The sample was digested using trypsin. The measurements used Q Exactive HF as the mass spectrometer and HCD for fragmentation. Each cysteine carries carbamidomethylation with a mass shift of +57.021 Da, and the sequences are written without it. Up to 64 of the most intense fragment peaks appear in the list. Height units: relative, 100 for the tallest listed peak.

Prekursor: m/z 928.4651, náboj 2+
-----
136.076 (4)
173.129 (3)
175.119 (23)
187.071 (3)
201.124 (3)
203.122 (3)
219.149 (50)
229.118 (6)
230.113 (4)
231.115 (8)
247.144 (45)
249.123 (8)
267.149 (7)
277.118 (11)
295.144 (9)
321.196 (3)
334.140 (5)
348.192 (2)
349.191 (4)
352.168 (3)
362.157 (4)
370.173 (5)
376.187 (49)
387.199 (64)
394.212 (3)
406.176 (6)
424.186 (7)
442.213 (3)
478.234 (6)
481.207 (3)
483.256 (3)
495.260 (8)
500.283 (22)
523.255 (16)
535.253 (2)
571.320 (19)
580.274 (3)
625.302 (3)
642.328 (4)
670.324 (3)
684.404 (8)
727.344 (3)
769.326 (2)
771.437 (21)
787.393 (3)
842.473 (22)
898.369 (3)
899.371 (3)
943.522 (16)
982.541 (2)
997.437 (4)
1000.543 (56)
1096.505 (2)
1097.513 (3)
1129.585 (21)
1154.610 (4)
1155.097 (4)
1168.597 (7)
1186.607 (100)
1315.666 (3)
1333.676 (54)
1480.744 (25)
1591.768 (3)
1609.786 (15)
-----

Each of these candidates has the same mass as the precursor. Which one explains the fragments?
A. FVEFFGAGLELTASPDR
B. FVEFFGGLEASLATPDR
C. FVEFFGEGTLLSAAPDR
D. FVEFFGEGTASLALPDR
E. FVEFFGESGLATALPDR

D - FVEFFGEGTASLALPDR.

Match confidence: very strong
Assignments:
173.129,internal SL-28
175.119,y1
187.071,internal GE
201.124,internal SL
219.149,a2
229.118,internal VE
230.113,internal GTA
247.144,b2
249.123,internal EF-28
267.149,internal FF-28
277.118,internal EF
295.144,internal FF
334.140,internal FGE
348.192,a3
352.168,internal FFG
370.173,y3-17
376.187,b3
387.199,y3
406.176,internal EFF-18
424.186,internal EFF
481.207,internal EFFG
483.256,y4-17
495.260,a4
500.283,y4
523.255,b4
571.320,y5
642.328,a5
670.324,b5
684.404,y6
727.344,b6
771.437,y7
842.473,y8
943.522,y9
982.541,y10-18
1000.543,y10
1129.585,y11
1168.597,y12-18
1186.607,y12
1315.666,y13-18
1333.676,y13
1480.744,y14
1591.768,y15-18
1609.786,y15